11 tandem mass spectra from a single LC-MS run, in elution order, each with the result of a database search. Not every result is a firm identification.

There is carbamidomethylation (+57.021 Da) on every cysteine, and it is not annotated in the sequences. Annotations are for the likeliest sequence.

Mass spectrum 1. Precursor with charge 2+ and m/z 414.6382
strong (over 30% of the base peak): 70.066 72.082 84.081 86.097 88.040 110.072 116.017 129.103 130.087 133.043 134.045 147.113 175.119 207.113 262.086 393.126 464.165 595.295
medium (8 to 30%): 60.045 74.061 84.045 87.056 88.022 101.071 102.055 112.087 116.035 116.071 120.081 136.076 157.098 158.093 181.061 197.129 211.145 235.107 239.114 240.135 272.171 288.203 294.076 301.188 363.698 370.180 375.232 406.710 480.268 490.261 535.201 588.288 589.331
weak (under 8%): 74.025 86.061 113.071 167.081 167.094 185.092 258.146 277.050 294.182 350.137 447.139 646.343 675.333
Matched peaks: 133.04 = immonium C(cam), 134.05 = y1, 464.17 = b4, 262.09 = b2, 88.04 = immonium D, 393.13 = b3, 116.04 = y1-H2O, 294.08 = y2, 535.20 = b5, 87.06 = a1, 447.14 = b4-NH3
Sequences that fit:
1) NM[Oxidation]MAACD - fairly confident, 95%
Bonds covered: 5 of 6; Observed mass: 827.262 Da; Cleavage: one end was not made by the enzyme

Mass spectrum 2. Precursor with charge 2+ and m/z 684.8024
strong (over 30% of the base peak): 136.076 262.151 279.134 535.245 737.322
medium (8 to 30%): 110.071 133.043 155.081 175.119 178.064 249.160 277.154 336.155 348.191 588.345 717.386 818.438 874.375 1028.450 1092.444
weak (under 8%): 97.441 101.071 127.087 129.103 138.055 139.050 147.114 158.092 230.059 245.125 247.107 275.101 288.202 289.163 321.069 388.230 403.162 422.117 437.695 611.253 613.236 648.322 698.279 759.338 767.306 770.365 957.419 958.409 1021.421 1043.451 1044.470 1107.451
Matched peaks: 262.15 = y2, 136.08 = immonium Y, 737.32 = y6, 535.25 = y5, 249.16 = a2, 874.38 = y7, 277.15 = b2, 1028.45 = y9-CH4SO, 1092.44 = y9, 348.19 = b3, 110.07 = immonium H, 175.12 = y1, 1043.45 = b9-CH4SO, 245.13 = y2-NH3, 1021.42 = y8, 770.37 = b6-CH4SO, 437.70 = y7^2, 1107.45 = b9, 957.42 = y8-CH4SO, 158.09 = y1-NH3
Sequences that fit:
1) IYAM[Oxidation]HW[Oxidation]GTDSR - leaning, 75%
2) other - doubtful, 25%
Observed mass: 1367.590 Da

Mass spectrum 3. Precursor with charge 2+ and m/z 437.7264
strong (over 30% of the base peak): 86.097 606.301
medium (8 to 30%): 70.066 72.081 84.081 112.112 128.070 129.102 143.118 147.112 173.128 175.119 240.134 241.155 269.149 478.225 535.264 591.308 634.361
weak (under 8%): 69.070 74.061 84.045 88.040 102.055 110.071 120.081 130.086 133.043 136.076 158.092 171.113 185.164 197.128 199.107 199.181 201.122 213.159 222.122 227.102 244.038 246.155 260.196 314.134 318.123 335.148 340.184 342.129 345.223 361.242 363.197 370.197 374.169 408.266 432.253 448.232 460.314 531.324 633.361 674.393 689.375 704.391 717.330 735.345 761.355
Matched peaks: 86.10 = immonium L/I, 606.30 = y5, 241.16 = a2, 269.15 = b2, 175.12 = y1, 112.11 = a1, 173.13 = internal SL-CO, 535.26 = y4, 201.12 = internal SL, 318.12 = y2-NH3, 84.05 = immonium E-H2O, 102.06 = immonium E, 133.04 = immonium C(cam), 158.09 = y1-NH3, 335.15 = y2, 735.35 = y6, 717.33 = y6-H2O, 340.18 = b3, 448.23 = y3
Sequences that fit:
1) [Delta:H(2)C(2)]-IEASLCR - fairly confident, 85%
2) other - doubtful, 15%
Bonds covered: 6 of 6; Protein match: Guanine nucleotide-binding protein G(I)/G(S)/G(O) subunit gamma-3 (Gng3, P63216); Observed mass: 873.438 Da

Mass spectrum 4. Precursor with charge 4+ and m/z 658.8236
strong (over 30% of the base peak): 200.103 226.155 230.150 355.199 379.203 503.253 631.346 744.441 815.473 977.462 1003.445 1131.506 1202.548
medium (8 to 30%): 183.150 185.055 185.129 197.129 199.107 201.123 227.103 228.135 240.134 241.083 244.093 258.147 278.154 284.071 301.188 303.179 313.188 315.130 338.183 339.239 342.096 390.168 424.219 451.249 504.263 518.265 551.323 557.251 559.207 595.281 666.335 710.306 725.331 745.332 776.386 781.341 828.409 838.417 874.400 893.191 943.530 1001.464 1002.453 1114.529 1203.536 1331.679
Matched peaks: 631.35 = b5, 744.44 = b6, 977.46 = y9, 355.20 = internal PEK, 503.25 = internal PYQ[Deamidated]L, 230.15 = internal TK, 200.10 = internal AQ, 815.47 = b7, 379.20 = y3, 226.16 = b2, 666.34 = y12^2, 278.15 = y2, 227.10 = internal EP, 240.13 = internal EK-H2O, 781.34 = y7, 197.13 = internal PV, 1001.46 = y18^2, 244.09 = internal QD, 518.27 = b4, 185.13 = internal IA, 313.19 = internal IAQ, 828.41 = b14^2, 199.11 = internal EP-CO, 595.28 = y5, 943.53 = b8, 258.15 = internal EK, 710.31 = y6, 390.17 = internal PYQ[Deamidated], 551.32 = internal PEKPV, 315.13 = internal AQD
Sequences that fit:
1) KPYQ[Deamidated]LIAQDNEPEKPVADSETKM - fairly confident, 95%
Bonds covered: 13 of 22; Protein match: Excitatory amino acid transporter 1 (Slc1a3, P56564); Observed mass: 2631.265 Da

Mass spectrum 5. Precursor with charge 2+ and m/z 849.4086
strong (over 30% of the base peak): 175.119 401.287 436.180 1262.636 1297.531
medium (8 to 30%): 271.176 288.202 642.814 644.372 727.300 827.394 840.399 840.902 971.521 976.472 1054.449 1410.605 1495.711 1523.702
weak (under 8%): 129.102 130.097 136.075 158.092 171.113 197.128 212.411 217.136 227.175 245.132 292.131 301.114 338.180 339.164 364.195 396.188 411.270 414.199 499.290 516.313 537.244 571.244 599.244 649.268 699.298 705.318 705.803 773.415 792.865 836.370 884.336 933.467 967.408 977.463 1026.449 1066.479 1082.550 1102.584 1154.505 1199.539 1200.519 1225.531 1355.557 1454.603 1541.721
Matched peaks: 401.29 = y3, 1297.53 = b12, 175.12 = y1, 436.18 = b5, 1262.64 = y10, 840.90 = p-NH3^2, 1523.70 = b14, 644.37 = y5, 840.40 = p-H2O^2, 1054.45 = b10, 1410.61 = b13, 971.52 = y8, 1495.71 = a14, 727.30 = b7, 288.20 = y2, 271.18 = y2-NH3, 171.11 = b2, 158.09 = y1-NH3, 136.08 = immonium Y, 516.31 = y4, 499.29 = y4-NH3, 599.24 = b6, 1082.55 = y9-NH3, 1026.45 = a10, 571.24 = a6, 792.87 = y14^2, 227.18 = internal IL, 292.13 = internal YQ, 773.42 = y6
Sequences that fit:
1) IGAGDYQPTEQDILR + a sodium ion in place of a proton (+21.982 Da) (site open) - fairly confident, 90%
Protein match: Guanine nucleotide-binding protein G(o) subunit alpha (Gnao1, P18872); Observed mass: 1696.803 Da

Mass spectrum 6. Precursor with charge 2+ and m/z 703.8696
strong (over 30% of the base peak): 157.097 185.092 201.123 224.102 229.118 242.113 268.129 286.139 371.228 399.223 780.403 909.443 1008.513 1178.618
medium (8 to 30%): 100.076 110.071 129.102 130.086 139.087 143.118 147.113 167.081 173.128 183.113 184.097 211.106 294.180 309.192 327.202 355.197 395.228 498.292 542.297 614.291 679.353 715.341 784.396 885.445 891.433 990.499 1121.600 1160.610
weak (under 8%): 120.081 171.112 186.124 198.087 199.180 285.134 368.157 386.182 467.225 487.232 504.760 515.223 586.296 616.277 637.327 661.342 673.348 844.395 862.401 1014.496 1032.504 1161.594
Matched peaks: 1008.51 = y8, 286.14 = b3, 201.12 = a2, 1178.62 = y10, 229.12 = b2, 909.44 = y7, 371.23 = a4, 780.40 = y6, 268.13 = b3-H2O, 399.22 = b4, 542.30 = y4, 679.35 = y5, 147.11 = y1, 129.10 = y1-H2O, 395.23 = y3, 130.09 = y1-NH3, 294.18 = y2, 1121.60 = y9, 990.50 = y8-H2O, 100.08 = a1, 1160.61 = y10-H2O, 891.43 = y7-H2O, 143.12 = internal GI-CO, 211.11 = b2-H2O, 110.07 = immonium H, 498.29 = b5, 515.22 = internal ETHF, 467.23 = internal VETH, 386.18 = internal THF, 120.08 = immonium F, 504.76 = y8^2, 285.13 = internal HF, 1161.59 = y10-NH3, 661.34 = y5-H2O, 487.23 = internal THFT, 171.11 = internal GI, 368.16 = internal ETH
Sequences that fit:
1) [Delta:H(2)C(2)]-TTGIVETHFTFK - fairly confident, 85%
2) other - doubtful, 15%
Bonds covered: 10 of 11; Observed mass: 1405.725 Da

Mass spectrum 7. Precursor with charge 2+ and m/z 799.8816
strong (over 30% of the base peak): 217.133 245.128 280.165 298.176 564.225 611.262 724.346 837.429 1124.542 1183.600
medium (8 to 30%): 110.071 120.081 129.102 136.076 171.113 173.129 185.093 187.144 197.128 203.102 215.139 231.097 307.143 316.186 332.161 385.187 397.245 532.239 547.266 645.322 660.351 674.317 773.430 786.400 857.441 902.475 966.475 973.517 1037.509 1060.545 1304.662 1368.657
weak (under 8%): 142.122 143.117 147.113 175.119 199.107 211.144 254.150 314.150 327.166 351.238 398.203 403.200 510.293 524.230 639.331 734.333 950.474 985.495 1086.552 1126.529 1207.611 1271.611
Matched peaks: 1124.54 = y10, 611.26 = y5, 724.35 = y6, 837.43 = y7, 203.10 = a2, 1037.51 = y9, 1060.55 = y10-CH4SO, 120.08 = immonium F, 966.48 = y8, 332.16 = internal PFS, 532.24 = internal PFSAE, 547.27 = y5-CH4SO, 231.10 = b2, 660.35 = y6-CH4SO, 902.48 = y8-CH4SO, 1368.66 = y12, 1304.66 = y12-CH4SO, 973.52 = y9-CH4SO, 645.32 = internal PFSAEL, 773.43 = y7-CH4SO, 524.23 = y4, 1207.61 = y11-CH4SO, 1271.61 = y11, 175.12 = y1, 314.15 = internal PFS-H2O, 403.20 = internal LSAM
Sequences that fit:
1) TEPFSAELLSAMM[Oxidation]R - tentative, 50%
2) TEPFSAELLSAM[Oxidation]MR - tentative, 50%
Protein match: Guanine nucleotide-binding protein G(o) subunit alpha (Gnao1, P18872); Observed mass: 1597.749 Da

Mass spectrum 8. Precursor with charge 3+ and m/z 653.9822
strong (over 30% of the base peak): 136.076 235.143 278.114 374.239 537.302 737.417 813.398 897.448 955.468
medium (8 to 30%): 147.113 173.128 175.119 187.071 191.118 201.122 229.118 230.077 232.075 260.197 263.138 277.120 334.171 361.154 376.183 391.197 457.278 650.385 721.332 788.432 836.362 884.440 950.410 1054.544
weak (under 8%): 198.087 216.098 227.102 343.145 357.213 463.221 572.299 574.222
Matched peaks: 136.08 = immonium Y, 897.45 = y7, 537.30 = y4, 737.42 = y6, 235.14 = a2, 374.24 = y3, 278.11 = internal YN, 836.36 = b8, 263.14 = b2, 147.11 = y1, 260.20 = y2, 173.13 = internal SI-CO, 650.39 = y5, 950.41 = b9, 201.12 = internal SI, 230.08 = internal DN, 391.20 = internal IYN, 361.15 = internal ICS, 721.33 = b7, 232.08 = internal AC, 229.12 = internal LD, 343.15 = internal ICS-H2O, 357.21 = y3-NH3
Sequences that fit:
1) YVACGGLDNICSIYNLK - confident, 99%
Bonds covered: 11 of 16; Observed mass: 1958.925 Da; Cleavage: one end was not made by the enzyme

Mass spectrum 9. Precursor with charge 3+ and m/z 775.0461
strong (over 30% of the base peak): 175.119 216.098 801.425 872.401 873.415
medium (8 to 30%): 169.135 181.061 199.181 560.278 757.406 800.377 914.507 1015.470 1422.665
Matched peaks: 873.42 = b16-NH3^2, 216.10 = b2, 801.43 = y6, 1015.47 = b10, 914.51 = y7, 560.28 = y4
Sequences that fit:
1) SQKGDSPSIDYTELLQHFEK via the M+1 peak - fairly confident, 90%
Bonds covered: 5 of 19; Protein match: Protein VAC14 homolog (Vac14, Q80WQ2); Observed mass: 2322.116 Da (M+1 peak)

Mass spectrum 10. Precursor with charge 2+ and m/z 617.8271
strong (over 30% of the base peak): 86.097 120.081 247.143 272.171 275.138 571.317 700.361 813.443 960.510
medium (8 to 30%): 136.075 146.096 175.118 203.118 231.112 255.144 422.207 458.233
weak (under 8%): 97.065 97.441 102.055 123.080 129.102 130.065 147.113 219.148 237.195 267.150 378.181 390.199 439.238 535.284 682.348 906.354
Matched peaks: 247.14 = a2, 275.14 = b2, 960.51 = y8, 272.17 = y2, 700.36 = y6, 813.44 = y7, 120.08 = immonium F, 571.32 = y5, 86.10 = immonium L/I, 422.21 = b3, 458.23 = y4, 255.14 = y2-NH3, 175.12 = y1, 682.35 = y6-H2O, 390.20 = internal FIE, 535.28 = b4, 102.06 = immonium E
Sequences that fit:
1) [Delta:H(2)C(2)]-TFFIEIGEPR - leaning, 75%
2) other - doubtful, 25%
Observed mass: 1233.640 Da

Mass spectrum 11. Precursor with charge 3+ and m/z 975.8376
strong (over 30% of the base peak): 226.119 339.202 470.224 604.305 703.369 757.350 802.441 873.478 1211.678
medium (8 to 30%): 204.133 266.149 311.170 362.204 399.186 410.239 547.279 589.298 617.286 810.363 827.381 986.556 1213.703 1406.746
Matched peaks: 1211.68 = y13, 604.31 = y7, 873.48 = y10, 757.35 = b7-H2O, 226.12 = internal PQ, 703.37 = y8, 470.22 = b4, 802.44 = y9, 339.20 = internal LPQ, 410.24 = internal PQIA, 399.19 = b3, 617.29 = b5, 362.20 = y4, 986.56 = y11, 547.28 = y6, 204.13 = y2, 266.15 = b2-H2O, 589.30 = a5
Sequences that fit:
1) [Acetyl]-LQDAFSAIGQNADLDLPQIAVVGGQSAGK - tentative, 40%
2) other - tentative, 60%
Observed mass: 2924.491 Da

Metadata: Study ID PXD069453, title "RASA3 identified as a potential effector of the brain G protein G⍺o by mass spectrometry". The sample is from Mus musculus. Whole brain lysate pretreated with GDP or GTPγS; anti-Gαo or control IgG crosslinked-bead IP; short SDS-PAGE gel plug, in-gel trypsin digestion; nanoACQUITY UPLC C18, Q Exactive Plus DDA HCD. Recorded for this sample: material: whole brain lysate immunoprecipitate; treatment: anti-Gαo IP, GDP; dose: 100 µM nucleotide; extract: gel plug in-gel tryptic digest. For digestion, trypsin was used. For these measurements the instrument was Q Exactive Plus.